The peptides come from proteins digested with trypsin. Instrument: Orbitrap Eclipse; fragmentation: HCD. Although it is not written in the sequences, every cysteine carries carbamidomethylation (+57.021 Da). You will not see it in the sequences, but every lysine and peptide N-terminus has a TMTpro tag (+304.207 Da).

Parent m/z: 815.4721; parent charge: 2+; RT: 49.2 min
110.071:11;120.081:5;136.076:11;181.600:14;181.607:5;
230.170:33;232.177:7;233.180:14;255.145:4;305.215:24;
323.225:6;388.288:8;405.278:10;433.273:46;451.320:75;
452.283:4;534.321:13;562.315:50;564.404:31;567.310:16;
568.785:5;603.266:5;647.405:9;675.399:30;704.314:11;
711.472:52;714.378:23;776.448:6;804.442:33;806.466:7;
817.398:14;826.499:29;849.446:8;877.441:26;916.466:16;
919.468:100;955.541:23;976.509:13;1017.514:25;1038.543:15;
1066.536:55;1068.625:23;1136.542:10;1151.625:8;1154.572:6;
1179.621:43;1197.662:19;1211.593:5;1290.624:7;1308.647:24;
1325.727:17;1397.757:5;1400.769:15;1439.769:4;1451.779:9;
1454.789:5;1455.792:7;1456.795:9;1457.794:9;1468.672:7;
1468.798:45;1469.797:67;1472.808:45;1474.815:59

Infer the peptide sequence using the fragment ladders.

A precursor at m/z 815.4721 with charge 2+ means a neutral mass of 1628.930 Da.

Stepping through the y ions from the C-terminus, beginning from water plus a proton (19.018):
y1 451.320: +432.302 = K(+304.21)
y2 564.404: +113.084 = L/I
y3 711.472: +147.068 = F
y4 826.499: +115.027 = D
y5 955.541: +129.042 = E
y6 1068.625: +113.084 = L/I
y7 1197.662: +129.037 = E
Difference between MH+ and the last y ion: 432.27 = Q with the terminal +304.21

b series, read from the N-terminus, beginning at a proton (1.007):
b1 433.273: +432.266 = Q with the terminal +304.21
b2 562.315: +129.042 = E
b3 675.399: +113.084 = L/I
b4 804.442: +129.043 = E
b5 919.468: +115.026 = D
b6 1066.536: +147.068 = F
b7 1179.621: +113.085 = L/I
Going from the last b ion to the whole peptide (MH+ minus water): 432.31 = K(+304.21)

The matching peptide is QELEDFLK; 1628.927 Da is its calculated mass. The ladders do not distinguish L from I.

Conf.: high
Peaks accounted for: 120.081 imm. F, 305.215 cleaved tag, 405.278 a1, 433.273 b1, 451.320 y1, 534.321 a2, 562.315 b2, 564.404 y2, 647.405 a3, 675.399 b3, 711.472 y3, 776.448 a4, 804.442 b4, 806.466 prec-18(2+), 826.499 y4, 919.468 b5, 955.541 y5, 1038.543 a6, 1066.536 b6, 1068.625 y6, 1151.625 a7, 1179.621 b7, 1197.662 y7